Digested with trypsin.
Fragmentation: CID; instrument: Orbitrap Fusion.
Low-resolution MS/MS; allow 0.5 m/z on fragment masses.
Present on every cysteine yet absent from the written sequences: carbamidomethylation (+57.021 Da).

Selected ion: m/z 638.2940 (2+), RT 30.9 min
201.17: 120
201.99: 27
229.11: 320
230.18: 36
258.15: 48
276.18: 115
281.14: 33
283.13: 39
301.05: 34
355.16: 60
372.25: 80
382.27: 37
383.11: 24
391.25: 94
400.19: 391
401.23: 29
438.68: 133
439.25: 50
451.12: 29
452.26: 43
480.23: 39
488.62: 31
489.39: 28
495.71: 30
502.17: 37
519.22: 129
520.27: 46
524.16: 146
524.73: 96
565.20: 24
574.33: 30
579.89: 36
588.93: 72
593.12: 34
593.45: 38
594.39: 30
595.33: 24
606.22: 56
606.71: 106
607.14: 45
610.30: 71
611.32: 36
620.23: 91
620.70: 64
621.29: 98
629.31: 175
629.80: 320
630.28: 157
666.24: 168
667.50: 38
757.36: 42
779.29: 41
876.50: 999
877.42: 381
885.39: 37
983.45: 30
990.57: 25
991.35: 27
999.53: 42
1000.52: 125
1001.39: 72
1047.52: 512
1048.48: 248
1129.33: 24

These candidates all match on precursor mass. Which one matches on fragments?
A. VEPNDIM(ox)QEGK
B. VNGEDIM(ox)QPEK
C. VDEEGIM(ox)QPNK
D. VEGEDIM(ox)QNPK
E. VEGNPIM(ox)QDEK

VEGNPIM(ox)QDEK, choice E. Tally of matched b and y ions: 5 for A, 7 for B, 2 for C, 7 for D and 19 for E.

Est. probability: 99%
Assignments:
mz,ion
276.18,y2
391.25,y3
519.22,y4
666.24,y5
779.29,y6
876.50,y7
438.68,y7++
990.57,y8
495.71,y8++
1047.52,y9
524.16,y9++
588.93,y10++
229.11,b2
400.19,b4
610.30,b6
757.36,b7
885.39,b8
1000.52,b9
502.17,y4-NH3
382.27,b4-H2O
480.23,b5-NH3
983.45,b9-NH3
201.17,a2
372.25,a4
629.31,precursor-H2O++
401.23,b4 isotope
520.27,y4 isotope
611.32,b6 isotope
877.42,y7 isotope
1001.39,b9 isotope
1048.48,y9 isotope